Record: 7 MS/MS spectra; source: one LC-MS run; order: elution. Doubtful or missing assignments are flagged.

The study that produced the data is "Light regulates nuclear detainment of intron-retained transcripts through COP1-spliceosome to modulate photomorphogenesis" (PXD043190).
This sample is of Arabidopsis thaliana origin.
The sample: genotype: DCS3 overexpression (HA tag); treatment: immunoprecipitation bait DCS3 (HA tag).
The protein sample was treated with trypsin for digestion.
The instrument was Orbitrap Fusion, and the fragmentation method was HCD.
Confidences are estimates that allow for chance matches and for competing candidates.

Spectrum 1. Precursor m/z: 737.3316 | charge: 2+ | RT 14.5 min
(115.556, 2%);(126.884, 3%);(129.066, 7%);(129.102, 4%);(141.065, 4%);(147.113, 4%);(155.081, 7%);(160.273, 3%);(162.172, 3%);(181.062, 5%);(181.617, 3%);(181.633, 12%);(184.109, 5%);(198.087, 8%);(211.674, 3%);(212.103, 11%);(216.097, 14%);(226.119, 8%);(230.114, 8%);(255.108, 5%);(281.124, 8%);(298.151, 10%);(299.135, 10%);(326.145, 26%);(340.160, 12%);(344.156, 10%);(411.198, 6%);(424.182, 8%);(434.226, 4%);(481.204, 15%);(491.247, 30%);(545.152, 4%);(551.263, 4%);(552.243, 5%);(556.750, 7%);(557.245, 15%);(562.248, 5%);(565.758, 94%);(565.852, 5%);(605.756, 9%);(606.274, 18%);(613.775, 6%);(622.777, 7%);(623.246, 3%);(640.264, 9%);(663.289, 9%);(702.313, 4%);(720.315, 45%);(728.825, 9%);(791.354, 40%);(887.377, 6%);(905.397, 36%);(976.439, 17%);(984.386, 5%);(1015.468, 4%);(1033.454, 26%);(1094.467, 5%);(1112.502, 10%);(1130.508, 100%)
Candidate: AGTNPGANAGGN[Deamidated]GGTEK - 99%
Modified residues: deamidation on N12
Observed mass: 1472.649 Da
Residues whose order the peaks leave open: A1-G2, G14-E16
Assignments: b2+ = 129.066, y1-H2O+ = 129.102, y1+ = 147.113, int(PG) = 155.081, int(TN-H2O) = 198.087, b3-H2O+ = 212.103, int(TN) = 216.097, int(PGA) = 226.119, b3+ = 230.114, b4-H2O+ = 326.145, int(NPGA) = 340.160, b4+ = 344.156, int(PGANA) = 411.198, b5-NH3+ = 424.182, y4+ = 434.226, b6-NH3+ = 481.204, y5+ = 491.247, b7-H2O+ = 551.263, b7-NH3+ = 552.243, y13-H2O++ = 556.750, y13-NH3++ = 557.245, y13++ = 565.758, y6+ = 606.274, y14-H2O++ = 613.775, y14++ = 622.777, y7+ = 663.289, y8-H2O+ = 702.313, y8+ = 720.315, precursor-NH3++ = 728.825, y9+ = 791.354, y10+ = 905.397, y11+ = 976.439, y12+ = 1033.454, y13-H2O+ = 1112.502, y13+ = 1130.508

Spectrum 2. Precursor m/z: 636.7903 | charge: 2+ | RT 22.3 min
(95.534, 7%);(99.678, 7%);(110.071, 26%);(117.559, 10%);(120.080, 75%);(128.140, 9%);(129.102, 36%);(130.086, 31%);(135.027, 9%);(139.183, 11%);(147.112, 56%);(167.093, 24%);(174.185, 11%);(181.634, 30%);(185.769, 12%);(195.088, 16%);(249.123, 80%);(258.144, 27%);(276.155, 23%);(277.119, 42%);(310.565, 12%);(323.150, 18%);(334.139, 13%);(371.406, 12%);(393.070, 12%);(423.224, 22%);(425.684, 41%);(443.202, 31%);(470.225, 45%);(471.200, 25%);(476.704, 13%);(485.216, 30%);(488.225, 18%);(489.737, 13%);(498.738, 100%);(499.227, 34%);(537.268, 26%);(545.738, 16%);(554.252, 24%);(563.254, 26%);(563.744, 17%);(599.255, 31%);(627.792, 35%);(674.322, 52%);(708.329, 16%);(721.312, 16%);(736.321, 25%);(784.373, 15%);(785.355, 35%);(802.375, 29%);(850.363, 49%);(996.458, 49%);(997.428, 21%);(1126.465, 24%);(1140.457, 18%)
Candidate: FEGHQHNFEK - 99%
Modified residues: none
Observed mass: 1271.566 Da
Residues whose order the peaks leave open: none
Assignments: imm H = 110.071, imm F = 120.080, y1-H2O+ = 129.102, y1-NH3+ = 130.086, y1+ = 147.112, int(GH-CO) = 167.093, int(GH) = 195.088, a2+ = 249.123, y2-H2O+ = 258.144, y2+ = 276.155, b2+ = 277.119, b3+ = 334.139, y3+ = 423.224, b7++ = 425.684, a4+ = 443.202, y7++ = 470.225, b4+ = 471.200, y8-H2O++ = 489.737, y8++ = 498.738, b8++ = 499.227, y4+ = 537.268, y9-H2O++ = 554.252, y9++ = 563.254, b9++ = 563.744, b5+ = 599.255, precursor-H2O++ = 627.792, y5+ = 674.322, b6+ = 736.321, y6-H2O+ = 784.373, y6-NH3+ = 785.355, y6+ = 802.375, b7+ = 850.363, y8+ = 996.458, b8+ = 997.428, b9+ = 1126.465

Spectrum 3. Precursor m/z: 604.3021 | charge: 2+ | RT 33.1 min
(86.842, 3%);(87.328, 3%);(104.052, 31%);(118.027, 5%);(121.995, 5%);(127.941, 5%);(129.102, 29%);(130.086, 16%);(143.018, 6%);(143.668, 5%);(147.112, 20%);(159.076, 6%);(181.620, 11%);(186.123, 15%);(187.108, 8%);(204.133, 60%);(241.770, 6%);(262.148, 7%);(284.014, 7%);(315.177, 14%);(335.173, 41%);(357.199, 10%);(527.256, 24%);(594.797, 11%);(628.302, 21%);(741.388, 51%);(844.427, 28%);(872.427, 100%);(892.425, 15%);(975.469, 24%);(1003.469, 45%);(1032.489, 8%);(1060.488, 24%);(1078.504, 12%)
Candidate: SARPDTLMMGK selected as M+1 - 99%
Modified residues: none
Observed mass: 1206.590 Da (M+1 peak)
Residues whose order the peaks leave open: S1-A2, P4-D5
Assignments: imm M = 104.052, y1-H2O+ = 129.102, y1-NH3+ = 130.086, y1+ = 147.112, b2+ = 159.076, y2-H2O+ = 186.123, y2-NH3+ = 187.108, y2+ = 204.133, b3+ = 315.177, y3+ = 335.173, b5+ = 527.256, precursor-H2O++ = 594.797, b6+ = 628.302, b7+ = 741.388, a8+ = 844.427, b8+ = 872.427, y8+ = 892.425, a9+ = 975.469, b9+ = 1003.469, a10+ = 1032.489, b10+ = 1060.488

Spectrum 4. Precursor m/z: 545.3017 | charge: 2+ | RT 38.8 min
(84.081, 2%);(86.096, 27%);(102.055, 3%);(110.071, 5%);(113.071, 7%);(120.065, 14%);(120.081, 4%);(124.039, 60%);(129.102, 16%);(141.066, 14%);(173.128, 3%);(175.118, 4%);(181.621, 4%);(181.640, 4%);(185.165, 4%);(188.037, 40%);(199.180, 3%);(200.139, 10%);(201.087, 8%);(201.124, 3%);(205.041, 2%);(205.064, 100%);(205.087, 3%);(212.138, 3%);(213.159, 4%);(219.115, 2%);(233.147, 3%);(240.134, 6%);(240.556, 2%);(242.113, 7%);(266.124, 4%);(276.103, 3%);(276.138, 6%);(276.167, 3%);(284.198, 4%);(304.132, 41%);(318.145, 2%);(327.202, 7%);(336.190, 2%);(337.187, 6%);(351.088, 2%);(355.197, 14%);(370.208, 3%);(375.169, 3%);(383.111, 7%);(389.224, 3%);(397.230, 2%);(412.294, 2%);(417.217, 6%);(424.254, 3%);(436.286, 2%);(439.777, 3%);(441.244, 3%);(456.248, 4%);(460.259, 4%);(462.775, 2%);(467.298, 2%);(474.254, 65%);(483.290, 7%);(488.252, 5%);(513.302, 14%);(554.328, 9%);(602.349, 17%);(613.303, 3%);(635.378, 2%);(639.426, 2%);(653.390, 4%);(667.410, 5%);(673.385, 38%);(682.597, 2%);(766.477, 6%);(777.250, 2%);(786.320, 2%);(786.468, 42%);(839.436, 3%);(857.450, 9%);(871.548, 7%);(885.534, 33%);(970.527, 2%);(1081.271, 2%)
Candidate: GM[Oxidation]VLAKPGSIT - 99%
Modified residues: oxidation on M2
Observed mass: 1088.589 Da
Residues whose order the peaks leave open: G1-M2, P7-S9
Assignments: imm K-NH3 = 84.081, imm L/I = 86.096, y1-H2O+ = 102.055, y1+ = 120.065, b2-CH4SO+ = 141.066, int(SI-CO) = 173.128, int(VL-CO) = 185.165, int(AK) = 200.139, int(SI) = 201.124, b2+ = 205.064, int(VL) = 213.159, y2+ = 233.147, b3-CH4SO+ = 240.134, int(PGS) = 242.113, a3+ = 276.138, int(VLA) = 284.198, b3+ = 304.132, int(PGSI) = 355.197, int(KPGS) = 370.208, b4+ = 417.217, b5-CH4SO+ = 424.254, y5-H2O+ = 456.248, a5+ = 460.259, y5+ = 474.254, b5+ = 488.252, precursor-CH4SO++ = 513.302, y6+ = 602.349, y7+ = 673.385, y8+ = 786.468, b9-H2O+ = 839.436, b9+ = 857.450, y9+ = 885.534, b10+ = 970.527

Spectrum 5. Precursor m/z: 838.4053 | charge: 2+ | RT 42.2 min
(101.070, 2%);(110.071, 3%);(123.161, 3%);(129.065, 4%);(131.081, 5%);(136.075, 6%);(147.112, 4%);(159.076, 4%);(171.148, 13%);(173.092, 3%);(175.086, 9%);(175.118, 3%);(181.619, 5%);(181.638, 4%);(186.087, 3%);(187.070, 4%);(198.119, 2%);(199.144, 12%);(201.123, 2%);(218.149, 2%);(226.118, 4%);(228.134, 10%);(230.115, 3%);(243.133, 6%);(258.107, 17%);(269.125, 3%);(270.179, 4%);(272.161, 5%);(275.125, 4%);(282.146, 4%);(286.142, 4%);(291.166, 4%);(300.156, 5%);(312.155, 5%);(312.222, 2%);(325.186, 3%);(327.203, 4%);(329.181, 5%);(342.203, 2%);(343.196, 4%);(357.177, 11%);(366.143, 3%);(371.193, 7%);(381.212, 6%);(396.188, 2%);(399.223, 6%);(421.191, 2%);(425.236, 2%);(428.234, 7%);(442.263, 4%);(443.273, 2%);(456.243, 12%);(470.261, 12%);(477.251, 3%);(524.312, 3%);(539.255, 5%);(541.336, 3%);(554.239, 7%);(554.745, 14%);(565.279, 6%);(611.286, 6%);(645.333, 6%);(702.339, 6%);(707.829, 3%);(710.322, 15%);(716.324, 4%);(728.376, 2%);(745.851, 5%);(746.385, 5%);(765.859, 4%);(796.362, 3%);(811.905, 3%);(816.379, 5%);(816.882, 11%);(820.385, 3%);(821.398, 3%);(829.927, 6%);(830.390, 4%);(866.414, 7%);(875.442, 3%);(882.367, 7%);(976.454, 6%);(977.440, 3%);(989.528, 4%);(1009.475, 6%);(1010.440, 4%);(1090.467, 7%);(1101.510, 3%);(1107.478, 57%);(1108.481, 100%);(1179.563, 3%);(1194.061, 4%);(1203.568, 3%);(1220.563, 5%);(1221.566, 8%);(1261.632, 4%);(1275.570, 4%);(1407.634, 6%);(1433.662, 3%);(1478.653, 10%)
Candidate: VVAGEIPQGN[Deamidated]GNSYNR - 98%
Modified residues: deamidation on N10
Observed mass: 1674.796 Da
Residues whose order the peaks leave open: P7-Q8, G9-N10, G11-N12, S13-N15
Assignments: imm Q = 101.070, imm Y = 136.075, a2+ = 171.148, y1+ = 175.118, b2+ = 199.144, int(VAG) = 228.134, int(AGE) = 258.107, b3+ = 270.179, int(GEI-H2O) = 282.146, int(GEI) = 300.156, b4+ = 327.203, int(VAGE) = 357.177, int(AGEI) = 371.193, b5+ = 456.243, y4+ = 539.255, y10++ = 554.239, y6+ = 710.322, y8+ = 882.367, y10+ = 1107.478, y11+ = 1220.563

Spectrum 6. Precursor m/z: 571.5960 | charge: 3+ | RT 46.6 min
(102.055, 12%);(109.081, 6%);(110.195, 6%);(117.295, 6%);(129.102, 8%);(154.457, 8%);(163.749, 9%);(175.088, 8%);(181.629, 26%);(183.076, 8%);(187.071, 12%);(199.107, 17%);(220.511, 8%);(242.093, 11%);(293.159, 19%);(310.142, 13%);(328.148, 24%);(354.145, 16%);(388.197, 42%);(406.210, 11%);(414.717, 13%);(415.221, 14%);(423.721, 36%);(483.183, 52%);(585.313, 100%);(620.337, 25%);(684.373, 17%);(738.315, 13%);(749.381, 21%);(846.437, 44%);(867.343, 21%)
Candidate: DTHEPTGEPETLW[Oxidation]GK - 75%
Observed mass: 1711.766 Da
Assignments: imm E = 102.055, y1-H2O+ = 129.102, int(GE) = 187.071, int(PT) = 199.107, b4++ = 242.093, int(EPT-H2O) = 310.142, int(EPT) = 328.148, b3+ = 354.145, y3-H2O+ = 388.197, y3+ = 406.210, y7-H2O++ = 414.717, y7++ = 423.721, b4+ = 483.183, y5+ = 620.337, b7+ = 738.315, y6+ = 749.381, y7+ = 846.437, b8+ = 867.343

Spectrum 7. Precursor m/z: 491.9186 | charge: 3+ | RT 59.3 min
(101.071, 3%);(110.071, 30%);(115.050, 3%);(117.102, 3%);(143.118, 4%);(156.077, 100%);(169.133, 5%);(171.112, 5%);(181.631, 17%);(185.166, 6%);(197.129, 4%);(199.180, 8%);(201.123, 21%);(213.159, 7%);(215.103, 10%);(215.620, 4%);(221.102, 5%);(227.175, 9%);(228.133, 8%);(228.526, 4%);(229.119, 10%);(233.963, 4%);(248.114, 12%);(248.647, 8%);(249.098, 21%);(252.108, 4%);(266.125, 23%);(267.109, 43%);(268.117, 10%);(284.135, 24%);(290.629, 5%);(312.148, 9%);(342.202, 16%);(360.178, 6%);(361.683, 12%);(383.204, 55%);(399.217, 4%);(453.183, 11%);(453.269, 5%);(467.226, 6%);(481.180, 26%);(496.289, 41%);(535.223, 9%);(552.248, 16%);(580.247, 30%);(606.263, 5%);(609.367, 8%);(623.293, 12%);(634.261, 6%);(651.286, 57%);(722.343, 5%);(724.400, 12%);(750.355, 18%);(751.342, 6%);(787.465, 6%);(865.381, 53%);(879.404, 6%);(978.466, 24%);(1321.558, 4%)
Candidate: GGDNHVAVDLIVQH - 99%
Modified residues: none
Observed mass: 1472.734 Da
Residues whose order the peaks leave open: D3-H5
Assignments: imm Q = 101.071, imm H = 110.071, b2+ = 115.050, int(VA-CO) = 143.118, y1+ = 156.077, int(VA) = 171.112, int(IV-CO) = 185.166, int(LI-CO) = 199.180, int(DL-CO) = 201.123, int(IV) = 213.159, int(VD) = 215.103, int(LI) = 227.175, int(VQ) = 228.133, int(DL) = 229.119, y4++ = 248.647, int(NH) = 252.108, y2-H2O+ = 266.125, y2-NH3+ = 267.109, y2+ = 284.135, b6++ = 290.629, int(DLI) = 342.202, y3+ = 383.204, a5+ = 453.183, b5+ = 481.180, y4+ = 496.289, b6+ = 580.247, y5+ = 609.367, a7+ = 623.293, b7-NH3+ = 634.261, b7+ = 651.286, y6+ = 724.400, b8+ = 750.355, b9+ = 865.381, b10+ = 978.466